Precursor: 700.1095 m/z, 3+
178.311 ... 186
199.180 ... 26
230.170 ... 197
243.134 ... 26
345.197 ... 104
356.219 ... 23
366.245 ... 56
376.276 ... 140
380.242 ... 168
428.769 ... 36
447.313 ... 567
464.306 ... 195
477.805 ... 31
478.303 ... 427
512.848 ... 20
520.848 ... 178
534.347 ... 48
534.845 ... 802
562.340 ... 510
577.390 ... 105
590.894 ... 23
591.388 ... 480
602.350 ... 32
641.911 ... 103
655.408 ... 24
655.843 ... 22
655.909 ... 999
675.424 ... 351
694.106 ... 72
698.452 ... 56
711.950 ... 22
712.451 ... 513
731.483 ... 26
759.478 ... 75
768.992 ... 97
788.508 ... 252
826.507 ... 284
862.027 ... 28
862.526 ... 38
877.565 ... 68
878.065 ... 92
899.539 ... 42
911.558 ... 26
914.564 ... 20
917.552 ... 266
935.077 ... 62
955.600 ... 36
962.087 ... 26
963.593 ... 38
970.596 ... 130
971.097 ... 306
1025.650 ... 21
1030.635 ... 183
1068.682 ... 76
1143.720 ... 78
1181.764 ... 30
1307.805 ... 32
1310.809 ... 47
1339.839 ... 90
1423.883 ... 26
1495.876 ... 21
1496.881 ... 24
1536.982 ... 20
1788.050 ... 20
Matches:
1) (tmt)-DGK(tmt)PVLIELIDAK(tmt), probability 99%
Formula: C88[13C]12H171N18[15N]3O26
Calculated mass: 2097.3018 Da
Error: +2.3 ppm
Cleavages seen: 11 of 12
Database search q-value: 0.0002
Measured neutral mass: 2097.307 Da
Stretches of unproven order: G2-K3
Peak annotations:
178.311 ... 186 (?)
199.180 ... 26 (?)
230.170 ... 197 (intact tag)
243.134 ... 26 (internal IE)
345.197 ... 104 (b1)
356.219 ... 23 (internal LIE)
366.245 ... 56 (?)
376.276 ... 140 (y1)
380.242 ... 168 (b3++)
428.769 ... 36 (b4++)
447.313 ... 567 (y2)
464.306 ... 195 (?)
477.805 ... 31 (?)
478.303 ... 427 (b5++)
512.848 ... 20 (?)
520.848 ... 178 (?)
534.347 ... 48 (?)
534.845 ... 802 (b6++)
562.340 ... 510 (y3)
577.390 ... 105 (?)
590.894 ... 23 (?)
591.388 ... 480 (b7++)
602.350 ... 32 (?)
641.911 ... 103 (?)
655.408 ... 24 (?)
655.843 ... 22 (?)
655.909 ... 999 (b8++)
675.424 ... 351 (y4)
694.106 ... 72 (precursor-H2O+++)
698.452 ... 56 (?)
711.950 ... 22 (?)
712.451 ... 513 (b9++)
731.483 ... 26 (a3)
759.478 ... 75 (b3)
768.992 ... 97 (b10++)
788.508 ... 252 (y5)
826.507 ... 284 (b11++)
862.027 ... 28 (b12++)
862.526 ... 38 (b12++ iso1)
877.565 ... 68 (y12++)
878.065 ... 92 (y12++ iso1)
899.539 ... 42 (y6-H2O)
911.558 ... 26 (?)
914.564 ... 20 (?)
917.552 ... 266 (y6)
935.077 ... 62 (?)
955.600 ... 36 (b5)
962.087 ... 26 (?)
963.593 ... 38 (?)
970.596 ... 130 (?)
971.097 ... 306 (?)
1025.650 ... 21 (?)
1030.635 ... 183 (y7)
1068.682 ... 76 (b6)
1143.720 ... 78 (y8)
1181.764 ... 30 (b7)
1307.805 ... 32 (?)
1310.809 ... 47 (b8)
1339.839 ... 90 (y10)
1423.883 ... 26 (b9)
1495.876 ... 21 (?)
1496.881 ... 24 (?)
1536.982 ... 20 (b10)
1788.050 ... 20 (?)

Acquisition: Species of origin: Arabidopsis thaliana. Recorded for this sample: strain: Col-4; material: seedlings; genotype: wild type; medium: half-strength Murashige and Skoog, 1% sucrose, agar; fraction: 5. Proteins were proteolysed with trypsin. The mass spectrometer used was Orbitrap Fusion Lumos, with HCD as the fragmentation method.